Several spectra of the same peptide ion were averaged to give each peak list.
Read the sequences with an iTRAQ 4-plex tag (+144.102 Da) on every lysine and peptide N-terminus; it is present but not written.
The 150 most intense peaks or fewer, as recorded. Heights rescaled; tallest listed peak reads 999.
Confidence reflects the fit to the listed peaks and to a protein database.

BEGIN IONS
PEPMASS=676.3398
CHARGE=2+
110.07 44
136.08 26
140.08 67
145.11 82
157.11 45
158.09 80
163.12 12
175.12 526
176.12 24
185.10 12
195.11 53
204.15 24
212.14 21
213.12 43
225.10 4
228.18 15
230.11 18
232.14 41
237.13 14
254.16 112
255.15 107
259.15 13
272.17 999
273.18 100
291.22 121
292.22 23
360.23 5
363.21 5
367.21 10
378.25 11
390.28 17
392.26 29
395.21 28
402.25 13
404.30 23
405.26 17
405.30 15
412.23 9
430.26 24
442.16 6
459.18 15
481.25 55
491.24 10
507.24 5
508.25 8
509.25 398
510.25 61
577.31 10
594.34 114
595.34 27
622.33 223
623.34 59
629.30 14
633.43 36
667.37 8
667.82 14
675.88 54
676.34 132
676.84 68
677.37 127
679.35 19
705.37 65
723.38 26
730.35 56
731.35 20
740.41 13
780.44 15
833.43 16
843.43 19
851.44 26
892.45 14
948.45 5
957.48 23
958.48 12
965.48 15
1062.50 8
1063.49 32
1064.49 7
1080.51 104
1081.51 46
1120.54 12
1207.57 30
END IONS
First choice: SYNITQNDPR, 0.99
Elemental formula: C54[13C]3H90N17[15N]O20; Calculated monoisotopic mass: 1350.6650 Da
Identified fragments: immonium Y = 136.08; tag ion = 145.11; y1-H2O = 157.11; y1-NH3 = 158.09; y1 = 175.12; y1 isotope = 176.12; a1 = 204.15; int TQ = 230.11; b1 = 232.14; y2-H2O = 254.16; y2-NH3 = 255.15; y2 = 272.17; y2 isotope = 273.18; a2 = 367.21; b2 = 395.21; int TQND = 459.18; a3 = 481.25; b3-H2O = 491.24; b3 = 509.25; b3 isotope = 510.25; a4 = 594.34; a4 isotope = 595.34; b4 = 622.33; b4 isotope = 623.34; y5 = 629.30; prec-NH3++ = 667.82; prec++ = 676.34; prec++ isotope = 676.84; b5-H2O = 705.37; b5 = 723.38; y6 = 730.35; y6 isotope = 731.35; b6-H2O = 833.43; y7 = 843.43; b6 = 851.44; b7-NH3 = 948.45; y8 = 957.48; y8 isotope = 958.48; b7 = 965.48; b8-H2O = 1062.50; b8-NH3 = 1063.49; b8-NH3 isotope = 1064.49; b8 = 1080.51; b8 isotope = 1081.51; y9 = 1120.54

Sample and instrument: Species sampled: Plasmodium falciparum. Fragmented using HCD.